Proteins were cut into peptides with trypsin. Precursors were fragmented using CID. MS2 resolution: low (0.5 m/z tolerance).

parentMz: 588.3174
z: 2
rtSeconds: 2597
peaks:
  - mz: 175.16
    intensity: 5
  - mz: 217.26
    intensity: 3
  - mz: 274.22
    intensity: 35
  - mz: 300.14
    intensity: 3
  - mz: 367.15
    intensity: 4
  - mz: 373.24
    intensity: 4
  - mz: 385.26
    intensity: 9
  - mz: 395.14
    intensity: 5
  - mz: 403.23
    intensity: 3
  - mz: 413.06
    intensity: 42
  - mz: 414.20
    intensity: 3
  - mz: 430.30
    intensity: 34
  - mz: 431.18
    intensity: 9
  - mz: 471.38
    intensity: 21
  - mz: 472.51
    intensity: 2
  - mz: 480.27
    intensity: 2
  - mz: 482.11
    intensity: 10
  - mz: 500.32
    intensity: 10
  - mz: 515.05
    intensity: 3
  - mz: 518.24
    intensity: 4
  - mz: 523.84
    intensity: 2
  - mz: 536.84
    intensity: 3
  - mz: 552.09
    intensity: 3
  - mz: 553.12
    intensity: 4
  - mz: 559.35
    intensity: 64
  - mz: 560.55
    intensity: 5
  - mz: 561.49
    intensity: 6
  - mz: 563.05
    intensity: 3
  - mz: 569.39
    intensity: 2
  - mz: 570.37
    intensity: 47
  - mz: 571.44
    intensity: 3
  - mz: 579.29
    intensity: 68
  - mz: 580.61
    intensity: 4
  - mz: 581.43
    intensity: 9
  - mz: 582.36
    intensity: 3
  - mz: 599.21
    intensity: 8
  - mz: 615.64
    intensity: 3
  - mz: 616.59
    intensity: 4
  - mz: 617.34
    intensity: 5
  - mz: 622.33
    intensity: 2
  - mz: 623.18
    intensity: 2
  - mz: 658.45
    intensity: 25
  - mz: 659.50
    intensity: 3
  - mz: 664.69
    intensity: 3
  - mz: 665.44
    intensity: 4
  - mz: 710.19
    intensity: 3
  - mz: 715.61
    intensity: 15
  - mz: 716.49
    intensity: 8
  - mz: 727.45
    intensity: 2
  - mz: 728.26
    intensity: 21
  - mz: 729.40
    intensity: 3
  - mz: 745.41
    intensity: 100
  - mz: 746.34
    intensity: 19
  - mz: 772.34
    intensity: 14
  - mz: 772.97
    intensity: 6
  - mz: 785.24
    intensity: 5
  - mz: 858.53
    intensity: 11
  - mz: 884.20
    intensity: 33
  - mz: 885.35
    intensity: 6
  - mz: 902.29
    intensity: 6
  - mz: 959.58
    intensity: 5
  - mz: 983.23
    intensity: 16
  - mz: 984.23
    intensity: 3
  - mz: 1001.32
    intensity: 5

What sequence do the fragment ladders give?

From precursor m/z 588.3174 and charge 2+, the neutral mass comes to 1174.620 Da.

Reading the y ions from the C-terminus, with water plus a proton (19.018) as the start:
y1 175.16: +156.14 = R
y2 274.22: +99.06 = V
y3 373.24: +99.02 = V
y4 430.30: +57.06 = G
y5 559.35: +129.05 = E
y6 658.45: +99.10 = V
y7 745.41: +86.96 = S
y8 858.53: +113.12 = L/I
y9 959.58: +101.05 = T
Subtracting the last y ion from MH+: 216.05 = a gap that may be C + L/I, or D + T, or E + S (this step gives no order)

b-ion ladder, read starting at the N-terminus, from a single proton (1.007):
b ion 518.24: +517.23 = residues not identified by this step
b ion 617.34: +99.10 = V

Result: <gap 216.05>TLSVEGVVR, incomplete where a mass is shown. Mass does not tell L from I, so L stands for either.

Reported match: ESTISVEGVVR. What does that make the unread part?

Gap 216.05 -> ES (216.075)
Peptide mass: 1174.619 Da (calculated).

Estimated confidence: almost certain, 99%
Peak assignments: 745.41 (y7), 579.29 (precursor-H2O^2+), 559.35 (y5), 274.22 (y2), 430.30 (y4), 658.45 (y6), 471.38 (y9-H2O^2+), 858.53 (y8), 500.32 (b5-H2O), 599.21 (b6-H2O), 617.34 (b6), 959.58 (y9), 175.16 (y1), 373.24 (y3), 518.24 (b5), 659.50 (y6 iso1), 300.14 (b3-H2O), 403.23 (a4), 480.27 (y9^2+), 727.45 (y7-H2O), 523.84 (y10^2+)